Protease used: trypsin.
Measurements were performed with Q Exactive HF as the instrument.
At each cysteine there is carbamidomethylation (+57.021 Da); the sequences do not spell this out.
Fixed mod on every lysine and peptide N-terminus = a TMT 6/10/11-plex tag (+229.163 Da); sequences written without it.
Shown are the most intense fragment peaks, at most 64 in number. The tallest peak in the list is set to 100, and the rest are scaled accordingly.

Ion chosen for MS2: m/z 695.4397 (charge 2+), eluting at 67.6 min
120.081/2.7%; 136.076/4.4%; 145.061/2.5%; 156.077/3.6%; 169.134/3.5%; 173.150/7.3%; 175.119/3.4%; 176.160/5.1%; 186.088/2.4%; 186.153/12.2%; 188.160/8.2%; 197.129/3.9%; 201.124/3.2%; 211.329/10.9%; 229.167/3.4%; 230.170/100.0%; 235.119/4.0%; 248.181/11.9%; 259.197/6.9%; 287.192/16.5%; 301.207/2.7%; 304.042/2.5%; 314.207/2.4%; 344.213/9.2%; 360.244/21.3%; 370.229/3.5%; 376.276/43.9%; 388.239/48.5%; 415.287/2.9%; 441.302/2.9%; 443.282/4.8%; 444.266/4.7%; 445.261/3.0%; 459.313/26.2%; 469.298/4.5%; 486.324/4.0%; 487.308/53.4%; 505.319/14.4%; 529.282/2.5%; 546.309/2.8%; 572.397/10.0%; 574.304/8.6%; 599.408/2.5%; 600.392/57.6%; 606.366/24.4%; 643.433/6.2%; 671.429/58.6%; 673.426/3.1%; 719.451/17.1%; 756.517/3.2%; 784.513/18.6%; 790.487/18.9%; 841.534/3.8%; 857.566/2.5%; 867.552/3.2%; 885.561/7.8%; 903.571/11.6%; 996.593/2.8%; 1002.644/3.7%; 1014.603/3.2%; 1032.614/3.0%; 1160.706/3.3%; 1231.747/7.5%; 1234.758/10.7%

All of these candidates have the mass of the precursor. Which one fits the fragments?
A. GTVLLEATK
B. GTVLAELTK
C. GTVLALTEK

Option: C; peptide: GTVLALTEK. Ion types: b and y; matched: 9 for A, 11 for B and 15 for C.

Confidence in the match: 0.99
Fragment annotation: 201.124 [internal TV]; 230.170 [whole tag]; 259.197 [a1]; 287.192 [b1]; 314.207 [internal TVL]; 360.244 [a2]; 370.229 [b2-H2O]; 376.276 [y1]; 388.239 [b2]; 443.282 [y6-H2O 2+]; 459.313 [a3]; 469.298 [b3-H2O]; 487.308 [b3]; 505.319 [y2]; 572.397 [a4]; 600.392 [b4]; 606.366 [y3]; 643.433 [a5]; 671.429 [b5]; 719.451 [y4]; 756.517 [a6]; 784.513 [b6]; 790.487 [y5]; 857.566 [a7]; 867.552 [b7-H2O]; 885.561 [b7]; 903.571 [y6]; 996.593 [b8-H2O]; 1002.644 [y7]; 1014.603 [b8]